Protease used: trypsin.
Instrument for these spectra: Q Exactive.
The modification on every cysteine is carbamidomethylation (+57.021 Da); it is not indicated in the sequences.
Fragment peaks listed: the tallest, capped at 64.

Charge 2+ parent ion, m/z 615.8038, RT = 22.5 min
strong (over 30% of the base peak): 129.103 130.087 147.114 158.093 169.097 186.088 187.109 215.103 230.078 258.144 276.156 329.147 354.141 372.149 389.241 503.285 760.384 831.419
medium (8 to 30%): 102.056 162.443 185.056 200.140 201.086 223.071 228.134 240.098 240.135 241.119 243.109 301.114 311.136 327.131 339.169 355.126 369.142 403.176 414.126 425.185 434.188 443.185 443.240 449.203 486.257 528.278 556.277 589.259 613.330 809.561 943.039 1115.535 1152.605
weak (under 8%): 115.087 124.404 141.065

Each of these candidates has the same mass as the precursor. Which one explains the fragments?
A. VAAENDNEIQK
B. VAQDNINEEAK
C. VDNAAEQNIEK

(C)
b and y ion matches: 1 for A, 1 for B and 8 for C.

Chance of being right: 99%
Assignments: 102.056 (imm. E), 129.103 (y(1)-H2O), 130.087 (y(1)-NH3), 147.114 (y(1)), 158.093 (internal NA-CO), 186.088 (internal NA), 187.109 (a(2)), 200.140 (internal NI-CO), 201.086 (internal AE), 215.103 (b(2)), 228.134 (internal NI), 230.078 (internal DN), 243.109 (internal QN), 258.144 (y(2)-H2O), 276.156 (y(2)), 301.114 (internal DNA), 311.136 (b(3)-H2O), 329.147 (b(3)), 354.141 (internal EQN-H2O), 372.149 (internal EQN), 389.241 (y(3)), 486.257 (y(4)-NH3), 503.285 (y(4)), 613.330 (y(5)-H2O), 760.384 (y(6)), 831.419 (y(7))